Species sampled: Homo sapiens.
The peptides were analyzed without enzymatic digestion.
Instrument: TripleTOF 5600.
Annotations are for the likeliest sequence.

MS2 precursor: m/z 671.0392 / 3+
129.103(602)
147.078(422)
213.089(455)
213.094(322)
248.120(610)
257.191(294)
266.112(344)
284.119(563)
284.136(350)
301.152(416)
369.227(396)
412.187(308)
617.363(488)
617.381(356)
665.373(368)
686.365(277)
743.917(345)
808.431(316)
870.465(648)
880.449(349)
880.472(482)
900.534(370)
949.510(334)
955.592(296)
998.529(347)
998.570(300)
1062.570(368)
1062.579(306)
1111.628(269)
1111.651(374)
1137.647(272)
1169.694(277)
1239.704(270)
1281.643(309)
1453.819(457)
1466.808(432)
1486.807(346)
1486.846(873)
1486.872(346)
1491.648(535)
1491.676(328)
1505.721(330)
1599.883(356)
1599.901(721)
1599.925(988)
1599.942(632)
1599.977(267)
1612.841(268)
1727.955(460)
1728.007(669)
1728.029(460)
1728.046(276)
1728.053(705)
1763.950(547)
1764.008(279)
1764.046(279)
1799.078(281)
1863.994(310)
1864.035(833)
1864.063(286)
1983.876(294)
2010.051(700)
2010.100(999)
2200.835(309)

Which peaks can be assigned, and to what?
y1 at 147.078 | y2 at 248.120 | y5 at 617.363 | y13 at 1486.846 | y13++ at 743.917 | y14 at 1599.925 | y15 at 1727.955 | y16 at 1799.078 | b2 at 213.089 | b3 at 284.119 | b4 at 412.187 | b8 at 880.472 | b12 at 1281.643 | b16 at 1763.950 | b3-H2O at 266.112 | b10-H2O at 1062.570 | b14-NH3 at 1505.721 | prec-NH3+++ at 665.373

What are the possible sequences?
DPAQLAQRISSNIQKITQ
ID confidence: 99%

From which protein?
Syntaxin-7 (STX7, O15400), residues 10 to 27.

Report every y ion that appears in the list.
y1, y2, y5, y13, y14, y15 and y16.

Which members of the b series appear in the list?
b2, b3, b4, b8, b12 and b16.